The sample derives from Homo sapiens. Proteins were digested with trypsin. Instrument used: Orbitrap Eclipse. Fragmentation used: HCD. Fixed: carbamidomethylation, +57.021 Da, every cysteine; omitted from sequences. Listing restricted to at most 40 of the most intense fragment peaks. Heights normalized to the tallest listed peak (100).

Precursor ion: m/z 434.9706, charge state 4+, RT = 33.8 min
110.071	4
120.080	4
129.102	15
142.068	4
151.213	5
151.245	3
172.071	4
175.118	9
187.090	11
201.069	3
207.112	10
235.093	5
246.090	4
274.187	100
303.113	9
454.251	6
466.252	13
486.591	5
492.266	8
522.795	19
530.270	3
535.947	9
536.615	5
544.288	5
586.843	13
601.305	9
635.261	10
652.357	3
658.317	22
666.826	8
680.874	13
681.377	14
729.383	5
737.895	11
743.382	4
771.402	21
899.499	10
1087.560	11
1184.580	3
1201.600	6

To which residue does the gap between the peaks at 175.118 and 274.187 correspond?
A gap of 99.069 fits valine (V), residue mass 99.068.

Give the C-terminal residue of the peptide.
Arginine [R].

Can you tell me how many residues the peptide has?
Residue count: 15.

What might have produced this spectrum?
* MMNGMKLSGREIDVR (confidence 0.99)

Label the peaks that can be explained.
y1 175.118
y2 274.187
y8++ 466.252
y9++ 522.795
y10++ 586.843
y11++ 652.357
y12++ 680.874
y12+++ 454.251
y13++ 737.895
y13+++ 492.266
y14+++ 535.947
y13-NH3++ 729.383
a2 235.093
NG internal 172.071
MN internal 246.090
MNG internal 303.113
y12++ isotope 681.377

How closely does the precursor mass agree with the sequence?
Calculated m/z 434.9706 implies an error of +0.1 ppm.

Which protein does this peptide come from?
Heterogeneous nuclear ribonucleoprotein M (HNRNPM, P52272), residues 711 to 725.

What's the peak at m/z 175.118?
The ion at m/z 175.118 is y1, corresponding to the last residue (R), charge 1+.

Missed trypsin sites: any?
2 left uncut: after K6 and R10.